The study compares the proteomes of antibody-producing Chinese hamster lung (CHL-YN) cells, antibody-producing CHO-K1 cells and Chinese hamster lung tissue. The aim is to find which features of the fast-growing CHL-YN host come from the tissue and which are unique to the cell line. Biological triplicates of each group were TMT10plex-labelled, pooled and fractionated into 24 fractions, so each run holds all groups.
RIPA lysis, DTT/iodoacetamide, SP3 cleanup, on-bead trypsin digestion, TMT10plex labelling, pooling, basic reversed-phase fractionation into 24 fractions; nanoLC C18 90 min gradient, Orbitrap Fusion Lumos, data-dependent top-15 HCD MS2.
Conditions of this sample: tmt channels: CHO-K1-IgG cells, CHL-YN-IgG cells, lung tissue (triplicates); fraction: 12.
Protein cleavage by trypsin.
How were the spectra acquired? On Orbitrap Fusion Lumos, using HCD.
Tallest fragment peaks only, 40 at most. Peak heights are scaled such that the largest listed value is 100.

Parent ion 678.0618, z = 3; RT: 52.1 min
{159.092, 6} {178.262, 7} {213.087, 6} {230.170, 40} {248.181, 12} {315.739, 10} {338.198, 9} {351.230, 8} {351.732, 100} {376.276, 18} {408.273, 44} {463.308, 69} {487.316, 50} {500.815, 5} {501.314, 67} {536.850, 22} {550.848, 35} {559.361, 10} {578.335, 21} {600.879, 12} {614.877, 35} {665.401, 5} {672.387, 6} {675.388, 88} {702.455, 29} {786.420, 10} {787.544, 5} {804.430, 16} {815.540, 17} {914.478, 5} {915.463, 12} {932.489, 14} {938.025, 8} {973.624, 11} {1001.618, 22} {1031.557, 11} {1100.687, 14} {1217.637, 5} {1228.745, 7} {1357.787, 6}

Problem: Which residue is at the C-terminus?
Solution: Lysine [K].

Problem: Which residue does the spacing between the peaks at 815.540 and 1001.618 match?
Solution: The step is 186.078; tryptophan (W) has residue mass 186.079 and matches it.

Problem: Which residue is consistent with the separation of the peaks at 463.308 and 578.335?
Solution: It works out to 115.027, which fits aspartate (D) (residue mass 115.027).

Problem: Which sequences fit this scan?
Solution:
#1 [TMT6plex]-K[TMT6plex]DIWVQEPDSK[TMT6plex] [0.99]

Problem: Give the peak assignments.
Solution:
- 159.092: immonium W
- 213.087: internal-PD
- 230.170: whole tag
- 338.198: y4(2+)
- 351.732: b2(2+)
- 376.276: y1
- 408.273: b3(2+)
- 463.308: y2
- 501.314: b4(2+)
- 550.848: b5(2+)
- 578.335: y3
- 614.877: b6(2+)
- 672.387: precursor-NH3(3+)
- 675.388: y4
- 702.455: b2
- 786.420: y5-H2O
- 787.544: a3
- 804.430: y5
- 815.540: b3
- 914.478: y6-H2O
- 915.463: y6-NH3
- 932.489: y6
- 973.624: a4
- 1001.618: b4
- 1031.557: y7
- 1100.687: b5
- 1217.637: y8
- 1228.745: b6
- 1357.787: b7

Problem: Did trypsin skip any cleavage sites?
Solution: Cleavage was missed after K1, for a total of 1.

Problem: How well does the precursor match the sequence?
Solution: Taking 678.0609 as the calculated m/z, the error equals +1.3 ppm.